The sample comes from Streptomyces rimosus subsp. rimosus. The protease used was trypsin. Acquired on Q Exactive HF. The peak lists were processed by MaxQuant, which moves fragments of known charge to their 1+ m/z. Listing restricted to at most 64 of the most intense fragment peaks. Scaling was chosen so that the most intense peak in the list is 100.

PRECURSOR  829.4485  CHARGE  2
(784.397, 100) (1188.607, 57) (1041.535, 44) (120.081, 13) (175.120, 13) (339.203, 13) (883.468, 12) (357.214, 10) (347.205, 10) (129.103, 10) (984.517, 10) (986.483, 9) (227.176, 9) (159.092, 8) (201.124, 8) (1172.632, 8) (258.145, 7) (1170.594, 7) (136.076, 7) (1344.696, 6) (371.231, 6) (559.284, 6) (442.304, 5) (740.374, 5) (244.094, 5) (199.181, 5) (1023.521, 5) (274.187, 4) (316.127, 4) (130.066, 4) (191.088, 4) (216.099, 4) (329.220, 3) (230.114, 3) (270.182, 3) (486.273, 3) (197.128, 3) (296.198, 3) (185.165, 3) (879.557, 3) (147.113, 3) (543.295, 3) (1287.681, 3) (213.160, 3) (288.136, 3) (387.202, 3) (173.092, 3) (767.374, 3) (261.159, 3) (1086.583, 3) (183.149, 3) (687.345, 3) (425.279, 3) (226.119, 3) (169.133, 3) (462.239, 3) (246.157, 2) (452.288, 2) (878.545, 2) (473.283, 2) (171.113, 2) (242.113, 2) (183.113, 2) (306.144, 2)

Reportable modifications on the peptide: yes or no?
Nope.

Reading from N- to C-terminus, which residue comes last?
R = arginine.

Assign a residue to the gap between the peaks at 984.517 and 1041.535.
The two peaks differ by 57.018; this matches glycine (G), residue mass 57.021.

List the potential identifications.
LSLGVFGTVPGAPDTAR
Est. probability: 99%
Close rivals: none close

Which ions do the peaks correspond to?
175.120 [y1+], 246.157 [y2+], 347.205 [y3+], 462.239 [y4+], 559.284 [y5+], 687.345 [y7+], 784.397 [y8+], 883.468 [y9+], 984.517 [y10+], 1041.535 [y11+], 1188.607 [y12+], 1287.681 [y13+], 1344.696 [y14+], 201.124 [b2+], 371.231 [b4+], 767.374 [y8-NH3+], 1023.521 [y11-H2O+], 1170.594 [y12-H2O+], 183.113 [b2-H2O+], 296.198 [b3-H2O+], 452.288 [b5-H2O+], 169.133 [int(VP-CO)], 171.113 [int(LG)], 173.092 [int(TA)], 197.128 [int(VP)], 226.119 [int(PGA)], 258.145 [int(SLG)], 270.182 [int(LGV)], 288.136 [int(FGT-H2O)], 306.144 [int(FGT)], 357.214 [int(SLGV)], 120.081 [immonium F]